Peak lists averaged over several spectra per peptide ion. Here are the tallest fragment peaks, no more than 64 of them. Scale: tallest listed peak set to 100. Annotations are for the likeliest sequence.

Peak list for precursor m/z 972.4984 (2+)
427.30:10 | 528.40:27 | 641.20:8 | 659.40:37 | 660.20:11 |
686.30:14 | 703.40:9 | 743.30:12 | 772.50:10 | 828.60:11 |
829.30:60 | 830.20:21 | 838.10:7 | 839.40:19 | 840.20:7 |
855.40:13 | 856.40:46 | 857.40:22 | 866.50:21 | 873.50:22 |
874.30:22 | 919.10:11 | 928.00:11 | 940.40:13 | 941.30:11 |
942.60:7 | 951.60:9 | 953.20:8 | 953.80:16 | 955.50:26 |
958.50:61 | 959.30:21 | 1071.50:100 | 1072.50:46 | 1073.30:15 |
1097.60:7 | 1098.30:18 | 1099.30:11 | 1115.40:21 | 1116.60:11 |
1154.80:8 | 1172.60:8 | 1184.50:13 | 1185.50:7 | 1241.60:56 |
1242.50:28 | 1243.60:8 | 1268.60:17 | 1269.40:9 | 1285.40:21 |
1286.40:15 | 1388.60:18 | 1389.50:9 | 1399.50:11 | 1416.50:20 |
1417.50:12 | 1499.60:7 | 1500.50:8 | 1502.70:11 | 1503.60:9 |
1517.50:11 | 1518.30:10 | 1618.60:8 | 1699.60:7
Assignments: 427.30: y_4 | 659.40: y_6 | 772.50: y_7 | 829.30: y_8 | 958.50: y_9 | 1071.50: y_10 | 1184.50: y_11 | 1241.60: y_12 | 1388.60: y_13 | 1502.70: y_14 | 866.50: y_16++ | 703.40: b_6 | 873.50: b_8 | 1115.40: b_10 | 1172.60: b_11 | 1416.50: b_13 | 1618.60: b_15 | 928.00: b_17++ | 641.20: y_6-H2O | 940.40: y_9-H2O | 686.30: b_6-NH3 | 743.30: b_7-NH3 | 855.40: b_8-H2O | 856.40: b_8-NH3 | 1097.60: b_10-H2O | 1268.60: b_12-NH3 | 1399.50: b_13-NH3 | 1499.60: b_14-H2O | 1500.50: b_14-NH3 | 1699.60: b_16-H2O | 528.40: y_5 or a_5 | 830.20: y_8 isotope | 857.40: b_8-NH3 isotope | 1072.50: y_10 isotope | 1116.60: b_10 isotope | 1185.50: y_11 isotope | 1242.50: y_12 isotope | 1269.40: b_12-NH3 isotope | 1389.50: y_13 isotope | 1417.50: b_13 isotope | 1503.60: y_14 isotope
Likeliest peptide: VINDNFGIIEGLMTTVHA (firm)
Calculated monoisotopic mass: 1942.9822 Da; Matched intensity: 74%; Protein: Glyceraldehyde-3-phosphate dehydrogenase A (gapA, P0A9B2); Taxon: Escherichia coli; Residues the ladder does not order: V1-I2, N3-D4, V16-H17

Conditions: Sample species: Escherichia coli. Ions fragmented via CID. The fragment scans are low resolution (about ±0.5 m/z).